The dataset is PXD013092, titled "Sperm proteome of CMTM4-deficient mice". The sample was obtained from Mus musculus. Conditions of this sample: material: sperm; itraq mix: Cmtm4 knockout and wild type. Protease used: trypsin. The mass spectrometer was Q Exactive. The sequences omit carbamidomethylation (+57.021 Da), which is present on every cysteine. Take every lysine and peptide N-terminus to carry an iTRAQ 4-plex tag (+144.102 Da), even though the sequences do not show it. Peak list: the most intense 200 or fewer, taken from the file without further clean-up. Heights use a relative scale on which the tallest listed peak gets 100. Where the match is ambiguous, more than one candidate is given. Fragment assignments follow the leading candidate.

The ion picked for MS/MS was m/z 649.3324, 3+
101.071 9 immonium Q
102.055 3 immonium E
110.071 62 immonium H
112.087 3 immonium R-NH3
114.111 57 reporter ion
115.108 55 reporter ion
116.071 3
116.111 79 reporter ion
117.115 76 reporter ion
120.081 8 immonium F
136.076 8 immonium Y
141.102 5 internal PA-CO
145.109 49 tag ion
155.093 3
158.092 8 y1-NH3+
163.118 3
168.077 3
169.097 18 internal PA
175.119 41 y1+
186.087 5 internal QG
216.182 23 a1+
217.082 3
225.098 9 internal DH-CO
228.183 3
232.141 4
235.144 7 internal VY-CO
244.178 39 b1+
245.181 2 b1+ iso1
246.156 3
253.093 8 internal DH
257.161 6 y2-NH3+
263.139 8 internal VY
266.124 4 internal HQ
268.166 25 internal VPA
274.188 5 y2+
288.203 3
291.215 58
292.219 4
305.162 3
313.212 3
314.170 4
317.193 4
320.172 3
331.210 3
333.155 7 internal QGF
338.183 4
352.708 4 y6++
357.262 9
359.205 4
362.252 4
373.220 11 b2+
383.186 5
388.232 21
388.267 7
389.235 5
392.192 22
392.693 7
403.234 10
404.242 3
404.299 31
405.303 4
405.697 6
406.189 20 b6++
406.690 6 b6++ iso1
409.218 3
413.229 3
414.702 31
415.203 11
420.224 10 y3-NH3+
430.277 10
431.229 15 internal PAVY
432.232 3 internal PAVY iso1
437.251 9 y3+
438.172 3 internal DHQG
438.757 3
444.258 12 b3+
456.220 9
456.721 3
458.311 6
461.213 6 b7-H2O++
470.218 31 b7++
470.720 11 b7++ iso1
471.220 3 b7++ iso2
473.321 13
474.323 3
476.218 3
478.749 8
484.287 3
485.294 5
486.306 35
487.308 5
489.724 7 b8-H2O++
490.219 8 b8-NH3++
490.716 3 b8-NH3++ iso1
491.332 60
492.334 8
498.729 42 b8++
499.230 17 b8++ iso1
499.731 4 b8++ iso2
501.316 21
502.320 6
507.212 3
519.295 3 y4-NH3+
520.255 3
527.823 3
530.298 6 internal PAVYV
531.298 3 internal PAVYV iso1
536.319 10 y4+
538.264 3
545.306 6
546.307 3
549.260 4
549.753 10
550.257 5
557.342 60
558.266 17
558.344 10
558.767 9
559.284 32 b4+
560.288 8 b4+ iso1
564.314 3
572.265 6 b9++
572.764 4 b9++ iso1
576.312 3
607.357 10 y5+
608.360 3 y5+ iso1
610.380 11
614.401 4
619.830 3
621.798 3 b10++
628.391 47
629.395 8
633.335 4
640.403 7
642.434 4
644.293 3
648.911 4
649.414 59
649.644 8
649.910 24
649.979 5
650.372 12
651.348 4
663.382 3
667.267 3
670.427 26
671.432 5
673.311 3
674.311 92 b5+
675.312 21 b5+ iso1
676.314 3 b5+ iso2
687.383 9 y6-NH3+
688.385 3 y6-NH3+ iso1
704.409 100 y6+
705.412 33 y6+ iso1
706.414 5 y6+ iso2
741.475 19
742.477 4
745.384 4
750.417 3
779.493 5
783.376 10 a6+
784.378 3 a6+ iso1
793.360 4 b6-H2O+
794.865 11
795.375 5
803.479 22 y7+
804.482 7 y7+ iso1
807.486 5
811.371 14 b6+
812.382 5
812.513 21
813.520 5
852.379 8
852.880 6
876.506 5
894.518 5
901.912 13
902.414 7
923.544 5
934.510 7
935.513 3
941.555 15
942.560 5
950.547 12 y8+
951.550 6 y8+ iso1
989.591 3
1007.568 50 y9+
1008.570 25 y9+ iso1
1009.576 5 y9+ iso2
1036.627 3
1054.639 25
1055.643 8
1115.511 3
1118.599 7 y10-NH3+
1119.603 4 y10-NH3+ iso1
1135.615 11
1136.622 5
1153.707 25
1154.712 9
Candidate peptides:
1. VEADDHQGFVPAVYVR (99%)
Calculated monoisotopic mass: 1944.9816 Da
Error: -3.2 ppm
Explained intensity: 55%
Cleavages seen: 15 of 15
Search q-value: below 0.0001
Neutral mass: 1944.975 Da
Order not fixed by the main ion series: none